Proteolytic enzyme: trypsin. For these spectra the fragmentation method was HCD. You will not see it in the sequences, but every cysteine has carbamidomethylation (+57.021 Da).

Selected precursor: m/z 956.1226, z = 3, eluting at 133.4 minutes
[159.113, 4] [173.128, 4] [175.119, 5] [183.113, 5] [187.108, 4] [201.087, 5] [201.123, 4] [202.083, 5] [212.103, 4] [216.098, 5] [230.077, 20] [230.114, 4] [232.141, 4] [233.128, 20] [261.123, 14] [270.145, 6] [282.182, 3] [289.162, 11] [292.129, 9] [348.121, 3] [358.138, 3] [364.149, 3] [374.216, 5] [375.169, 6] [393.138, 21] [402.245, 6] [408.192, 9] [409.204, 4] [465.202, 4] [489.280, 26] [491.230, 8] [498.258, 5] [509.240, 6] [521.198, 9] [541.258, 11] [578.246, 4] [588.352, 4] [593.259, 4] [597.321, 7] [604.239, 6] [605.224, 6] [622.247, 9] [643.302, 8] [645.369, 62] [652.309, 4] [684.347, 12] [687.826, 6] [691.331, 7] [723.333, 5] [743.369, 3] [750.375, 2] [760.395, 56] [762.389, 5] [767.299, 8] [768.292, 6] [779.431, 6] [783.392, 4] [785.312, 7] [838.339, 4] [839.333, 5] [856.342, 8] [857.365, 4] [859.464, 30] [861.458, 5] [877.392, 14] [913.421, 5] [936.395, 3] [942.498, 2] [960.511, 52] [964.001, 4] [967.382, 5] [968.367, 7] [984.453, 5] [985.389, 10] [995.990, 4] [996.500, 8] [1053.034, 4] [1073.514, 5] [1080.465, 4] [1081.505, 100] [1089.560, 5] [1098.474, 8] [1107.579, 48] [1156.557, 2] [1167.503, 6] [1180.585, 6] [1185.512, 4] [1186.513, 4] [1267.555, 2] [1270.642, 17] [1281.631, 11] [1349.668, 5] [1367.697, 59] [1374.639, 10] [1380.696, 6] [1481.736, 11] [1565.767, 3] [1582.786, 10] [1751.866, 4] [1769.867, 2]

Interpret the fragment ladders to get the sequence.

Precursor at m/z 956.1226 and 3+, hence neutral mass 2865.346 Da.

y fragments, read from the C-terminus, starting with one water and one proton (19.018):
y1 175.119: +156.101 = R
y2 232.141: +57.022 = G
y3 289.162: +57.021 = G
y4 402.245: +113.083 = L/I
y5 489.280: +87.035 = S
y6 588.352: +99.072 = V
y7 645.369: +57.017 = G
y8 760.395: +115.026 = D
y9 859.464: +99.069 = V
y10 960.511: +101.047 = T
y11 1107.579: +147.068 = F
y12 1270.642: +163.063 = Y
y13 1367.697: +97.055 = P
y14 1481.736: +114.039 = N
y15 1582.786: +101.050 = T
From the last y ion to the whole peptide (MH+): 1283.57 = a gap of unknown composition

b series read N-terminus first; origin at a proton (1.007):
b2 230.077: +229.070 = a gap, perhaps D + N
b3 393.138: +163.061 = Y
b4 521.198: +128.060 = Q
b5 622.247: +101.049 = T
b6 785.312: +163.065 = Y
b7 856.342: +71.030 = A
b8 985.389: +129.047 = E
b9 1098.474: +113.085 = L/I
b10 1185.512: +87.038 = S

Joining the ladders at b 1185.512 and y 1582.786: 99.06 = V

These steps get as far as (229.070 Da)YQTYAELSVTNPYFTVDGVSLGGR, leaving the gaps open. L = Leu or Ile.

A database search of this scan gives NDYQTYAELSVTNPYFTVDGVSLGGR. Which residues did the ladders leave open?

The gap of 229.070 is ND, calculated 229.070.
Its calculated mass is 2865.346 Da, and the precursor gives 2865.346.

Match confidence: 99%
Peak labels: 645.369 y7 | 1367.697 y13 | 760.395 y8 | 960.511 y10 | 1107.579 y11 | 859.464 y9 | 489.280 y5 | 393.138 b3 | 233.128 internal PY-CO | 230.077 b2 | 1270.642 y12 | 261.123 internal PY | 684.347 y13++ | 289.162 y3 | 1481.736 y14 | 1582.786 y15 | 985.389 b8 | 408.192 internal PYF | 622.247 b5 | 521.198 b4 | 292.129 internal YQ | 767.299 b6-H2O | 856.342 b7 | 1098.474 b9 | 785.312 b6 | 968.367 b8-NH3 | 375.169 internal NPY | 402.245 y4 | 605.224 b5-NH3 | 604.239 b5-H2O | 509.240 internal PYFT | 1167.503 b10-H2O | 202.083 a2 | 723.333 internal PYFTVD | 1089.560 y11-H2O | 201.087 internal AE | 216.098 internal TN | 183.113 internal LS-H2O | 967.382 b8-H2O | 175.119 y1 | 201.123 internal LS | 465.202 internal TYAE | 173.128 internal LS-CO | 838.339 b7-H2O | 159.113 internal SV-CO | 1186.513 b10 13C | 230.114 internal QT | 212.103 internal NP | 588.352 y6 | 187.108 internal SV | 232.141 y2 | 1185.512 b10 | 1751.866 y17-NH3 | 1080.465 b9-H2O | 364.149 internal YAE | 1565.767 y15-NH3 | 743.369 y8-NH3 | 1267.555 b11-NH3 | 942.498 y10-H2O